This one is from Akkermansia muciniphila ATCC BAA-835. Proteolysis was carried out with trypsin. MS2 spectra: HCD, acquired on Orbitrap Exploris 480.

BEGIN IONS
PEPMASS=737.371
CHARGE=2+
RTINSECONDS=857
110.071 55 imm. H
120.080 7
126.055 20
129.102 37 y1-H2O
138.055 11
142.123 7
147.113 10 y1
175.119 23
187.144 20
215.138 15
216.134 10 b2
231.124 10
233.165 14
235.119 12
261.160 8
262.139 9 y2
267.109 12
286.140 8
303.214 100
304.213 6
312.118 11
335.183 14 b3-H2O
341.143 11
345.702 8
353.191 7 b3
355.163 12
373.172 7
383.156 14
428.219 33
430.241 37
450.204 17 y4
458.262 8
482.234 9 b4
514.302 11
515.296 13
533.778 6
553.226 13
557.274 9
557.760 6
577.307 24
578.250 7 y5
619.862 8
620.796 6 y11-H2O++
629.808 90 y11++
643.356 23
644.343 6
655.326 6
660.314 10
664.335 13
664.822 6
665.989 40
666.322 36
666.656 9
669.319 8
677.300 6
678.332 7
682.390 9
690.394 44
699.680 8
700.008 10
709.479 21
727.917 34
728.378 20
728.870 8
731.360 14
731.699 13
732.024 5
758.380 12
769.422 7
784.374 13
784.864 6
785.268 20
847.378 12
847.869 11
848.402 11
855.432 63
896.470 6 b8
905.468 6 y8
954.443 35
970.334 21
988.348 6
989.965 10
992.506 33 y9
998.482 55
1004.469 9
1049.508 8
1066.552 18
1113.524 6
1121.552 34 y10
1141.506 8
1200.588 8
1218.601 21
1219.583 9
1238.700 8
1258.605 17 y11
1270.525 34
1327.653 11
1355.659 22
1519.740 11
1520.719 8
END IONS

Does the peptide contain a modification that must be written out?
No modification to report.

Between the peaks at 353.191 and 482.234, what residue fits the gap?
It works out to 129.043, which fits glutamate (E) (residue mass 129.043).

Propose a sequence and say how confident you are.
1. SKHESTLLQGMDK [99%]
Probable second peptide in the scan: LTPELREEYSHPDQPDKR (3+, m/z 737.37): y1 = 175.119, b2 = 215.138, y2 = 303.214, y4 = 515.296, y5 = 643.356, y6 = 758.380, y7 = 855.432, b10 = 1218.601, b11 = 1355.659